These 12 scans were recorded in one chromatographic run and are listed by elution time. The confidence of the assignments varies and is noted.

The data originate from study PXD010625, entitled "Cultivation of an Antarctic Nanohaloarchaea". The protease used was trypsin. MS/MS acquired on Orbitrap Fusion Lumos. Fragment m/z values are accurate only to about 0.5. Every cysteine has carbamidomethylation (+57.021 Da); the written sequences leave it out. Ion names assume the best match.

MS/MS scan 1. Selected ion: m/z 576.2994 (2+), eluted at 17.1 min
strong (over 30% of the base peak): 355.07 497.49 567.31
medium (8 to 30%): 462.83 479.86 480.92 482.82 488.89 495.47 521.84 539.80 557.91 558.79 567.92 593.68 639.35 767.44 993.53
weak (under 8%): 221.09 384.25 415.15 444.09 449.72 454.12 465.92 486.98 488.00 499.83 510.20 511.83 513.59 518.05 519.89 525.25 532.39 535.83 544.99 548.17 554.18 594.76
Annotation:
454.12 y4
525.25 y5
639.35 y6
767.44 y7
384.25 y7++
993.53 y9
497.49 y9++
567.31 precursor-H2O++
Call: GTPEKNAAAHR, highly likely, 95%
Modified residues: none | Mass error: -0.1 ppm | Bonds covered: 5 of 10

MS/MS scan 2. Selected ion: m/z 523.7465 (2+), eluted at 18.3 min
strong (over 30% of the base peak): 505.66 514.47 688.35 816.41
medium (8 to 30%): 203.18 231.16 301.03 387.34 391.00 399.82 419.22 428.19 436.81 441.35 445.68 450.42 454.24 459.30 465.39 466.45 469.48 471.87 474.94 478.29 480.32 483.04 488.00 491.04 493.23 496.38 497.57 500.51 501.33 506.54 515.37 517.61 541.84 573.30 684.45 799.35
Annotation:
459.30 y4
573.30 y5
688.35 y6
816.41 y7
231.16 b2
799.35 y7-NH3
203.18 a2
514.47 precursor-H2O++
Call: TEQDNNVAR, highly likely, 85%
Modified residues: none | Mass error: -0.4 ppm | Bonds covered: 4 of 8

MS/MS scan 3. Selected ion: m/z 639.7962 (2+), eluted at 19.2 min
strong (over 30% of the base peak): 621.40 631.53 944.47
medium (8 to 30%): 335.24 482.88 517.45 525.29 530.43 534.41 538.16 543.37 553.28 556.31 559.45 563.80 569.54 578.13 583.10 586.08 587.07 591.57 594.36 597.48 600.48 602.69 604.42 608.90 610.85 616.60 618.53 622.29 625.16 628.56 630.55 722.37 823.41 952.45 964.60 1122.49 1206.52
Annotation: none
Call: no confident match

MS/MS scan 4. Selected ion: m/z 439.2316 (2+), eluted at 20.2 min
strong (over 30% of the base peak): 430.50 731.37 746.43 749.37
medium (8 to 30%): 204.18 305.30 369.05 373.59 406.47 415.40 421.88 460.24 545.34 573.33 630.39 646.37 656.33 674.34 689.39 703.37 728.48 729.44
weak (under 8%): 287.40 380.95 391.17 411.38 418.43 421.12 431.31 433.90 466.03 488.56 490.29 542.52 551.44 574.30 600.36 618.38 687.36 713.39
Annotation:
204.18 y2
305.30 y3
689.39 y6
746.43 y7
460.24 b4
573.33 b5
674.34 b6
731.37 b7
728.48 y7-H2O
656.33 b6-H2O
713.39 b7-H2O
545.34 a5
646.37 a6
703.37 a7
430.50 precursor-H2O++
Call: MGDRITGK, almost certain, 99%
Modified residues: none | Mass error: -0.1 ppm | Bonds covered: 6 of 7

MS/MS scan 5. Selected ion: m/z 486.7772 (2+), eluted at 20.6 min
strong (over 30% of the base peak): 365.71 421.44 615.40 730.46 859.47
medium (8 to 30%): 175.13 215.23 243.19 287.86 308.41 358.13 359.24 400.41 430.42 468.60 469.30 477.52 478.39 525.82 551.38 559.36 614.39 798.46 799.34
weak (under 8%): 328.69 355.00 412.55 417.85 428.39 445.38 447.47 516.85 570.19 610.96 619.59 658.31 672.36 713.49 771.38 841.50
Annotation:
175.13 y1
359.24 y3
615.40 y5
308.41 y5++
730.46 y6
365.71 y6++
859.47 y7
430.42 y7++
243.19 b2
358.13 b3
614.39 b5
798.46 b7
713.49 y6-NH3
841.50 y7-H2O
421.44 y7-H2O++
215.23 a2
469.30 b4-NH3 or y4-H2O
Call: LEDKQALR, highly likely, 95%
Modified residues: none | Mass error: -0.2 ppm | Bonds covered: 5 of 7

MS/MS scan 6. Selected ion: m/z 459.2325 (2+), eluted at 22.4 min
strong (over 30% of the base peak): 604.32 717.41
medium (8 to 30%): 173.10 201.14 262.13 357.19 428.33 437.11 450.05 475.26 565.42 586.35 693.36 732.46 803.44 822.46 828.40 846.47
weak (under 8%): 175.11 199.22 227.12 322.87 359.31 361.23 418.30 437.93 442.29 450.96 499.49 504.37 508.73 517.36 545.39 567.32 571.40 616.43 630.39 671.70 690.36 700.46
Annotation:
262.13 y2
361.23 y3
475.26 y4
604.32 y5
717.41 y6
359.31 y6++
846.47 y7
201.14 b2
586.35 y5-H2O
700.46 y6-NH3
828.40 y7-H2O
173.10 a2
Call: AELENVDK, almost certain, 98%
Modified residues: none | Mass error: +0.3 ppm | Bonds covered: 6 of 7

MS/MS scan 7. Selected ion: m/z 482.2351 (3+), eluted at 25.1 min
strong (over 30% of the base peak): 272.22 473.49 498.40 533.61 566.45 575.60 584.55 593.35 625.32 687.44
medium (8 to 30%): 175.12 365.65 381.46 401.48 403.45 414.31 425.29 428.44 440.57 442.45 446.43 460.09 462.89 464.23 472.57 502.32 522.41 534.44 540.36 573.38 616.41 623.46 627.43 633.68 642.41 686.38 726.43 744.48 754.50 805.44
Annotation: none
Call: no peptide assigned

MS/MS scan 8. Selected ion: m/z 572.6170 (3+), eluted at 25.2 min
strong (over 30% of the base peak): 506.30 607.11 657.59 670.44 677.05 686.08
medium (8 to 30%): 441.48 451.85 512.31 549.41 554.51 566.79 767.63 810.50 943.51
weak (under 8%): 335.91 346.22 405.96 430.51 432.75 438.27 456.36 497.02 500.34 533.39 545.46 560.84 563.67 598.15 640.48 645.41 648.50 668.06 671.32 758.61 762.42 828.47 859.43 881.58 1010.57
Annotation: none
Call: no peptide assigned

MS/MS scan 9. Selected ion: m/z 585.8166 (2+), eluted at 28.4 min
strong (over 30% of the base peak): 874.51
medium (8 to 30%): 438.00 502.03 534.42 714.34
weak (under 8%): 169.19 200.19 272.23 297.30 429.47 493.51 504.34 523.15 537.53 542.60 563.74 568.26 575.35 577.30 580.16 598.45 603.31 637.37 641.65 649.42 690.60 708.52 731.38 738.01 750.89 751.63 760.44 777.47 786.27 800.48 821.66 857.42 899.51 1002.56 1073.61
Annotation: none
Call: no confident match

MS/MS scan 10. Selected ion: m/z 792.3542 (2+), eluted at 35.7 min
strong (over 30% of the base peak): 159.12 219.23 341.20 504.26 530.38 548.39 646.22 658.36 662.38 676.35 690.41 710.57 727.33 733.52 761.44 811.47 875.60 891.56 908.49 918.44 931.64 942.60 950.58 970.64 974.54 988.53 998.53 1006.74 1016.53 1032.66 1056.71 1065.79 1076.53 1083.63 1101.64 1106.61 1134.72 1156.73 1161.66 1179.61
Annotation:
219.23 y2
811.47 y7
908.49 y8
548.39 b5
676.35 b6
1016.53 b10
1179.61 b11
658.36 b6-H2O
998.53 b10-H2O
159.12 W immonium
Call: AVFETQPGDAYWAE, highly likely, 90%
Modified residues: none | Mass error: -0.1 ppm | Bonds covered: 6 of 13

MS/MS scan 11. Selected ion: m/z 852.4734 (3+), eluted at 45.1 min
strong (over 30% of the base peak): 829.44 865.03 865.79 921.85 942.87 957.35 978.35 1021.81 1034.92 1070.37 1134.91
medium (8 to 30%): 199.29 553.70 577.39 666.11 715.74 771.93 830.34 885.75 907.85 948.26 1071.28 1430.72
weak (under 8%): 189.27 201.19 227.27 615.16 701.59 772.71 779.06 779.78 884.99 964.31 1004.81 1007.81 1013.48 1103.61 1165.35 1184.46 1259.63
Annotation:
189.27 y2
1165.35 y22++
227.27 b2
779.06 b14++
884.99 b16++
942.87 b17++
978.35 b18++
1034.92 b19++
1134.91 b21++
1184.46 b22++
199.29 a2
1070.37 b20++ or y11
Call: LLPPLTIEREHADAVIDALAEVIG, more likely than not, 70%

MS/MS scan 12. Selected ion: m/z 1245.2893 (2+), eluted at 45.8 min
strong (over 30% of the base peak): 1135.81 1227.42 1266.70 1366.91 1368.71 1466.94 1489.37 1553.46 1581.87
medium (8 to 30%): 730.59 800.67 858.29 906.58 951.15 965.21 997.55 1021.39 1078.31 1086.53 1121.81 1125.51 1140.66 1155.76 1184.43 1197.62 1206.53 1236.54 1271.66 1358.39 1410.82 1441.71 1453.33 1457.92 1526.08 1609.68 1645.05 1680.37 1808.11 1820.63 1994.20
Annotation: none
Call: none found